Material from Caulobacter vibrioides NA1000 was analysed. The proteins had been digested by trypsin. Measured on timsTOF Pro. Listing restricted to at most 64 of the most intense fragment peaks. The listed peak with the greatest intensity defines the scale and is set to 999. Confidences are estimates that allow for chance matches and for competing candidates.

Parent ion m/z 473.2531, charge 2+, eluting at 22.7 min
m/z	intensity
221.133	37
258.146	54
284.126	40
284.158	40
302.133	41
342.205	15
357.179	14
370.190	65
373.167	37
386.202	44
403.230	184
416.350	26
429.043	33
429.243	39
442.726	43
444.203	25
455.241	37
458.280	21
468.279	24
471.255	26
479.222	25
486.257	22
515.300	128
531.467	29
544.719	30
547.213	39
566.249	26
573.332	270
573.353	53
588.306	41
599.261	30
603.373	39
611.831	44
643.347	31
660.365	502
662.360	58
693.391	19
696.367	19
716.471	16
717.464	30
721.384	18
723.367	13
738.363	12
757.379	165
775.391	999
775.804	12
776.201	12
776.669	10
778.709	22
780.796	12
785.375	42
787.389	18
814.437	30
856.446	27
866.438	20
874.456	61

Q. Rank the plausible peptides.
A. AVDSGLLDR, firm, 99%

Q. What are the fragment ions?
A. 258.146 = a3+; 302.133 = internal VDS; 373.167 = b4+; 386.202 = y3-NH3+; 403.230 = y3+; 573.332 = y5+; 643.347 = y6-NH3+; 660.365 = y6+; 757.379 = y7-H2O+; 775.391 = y7+; 856.446 = y8-H2O+; 874.456 = y8+

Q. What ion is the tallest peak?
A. The peak at m/z 775.391 is y7+: the last 7 residues (DSGLLDR), charge 1+.

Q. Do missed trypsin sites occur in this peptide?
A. Count: 0.

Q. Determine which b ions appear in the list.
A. b4.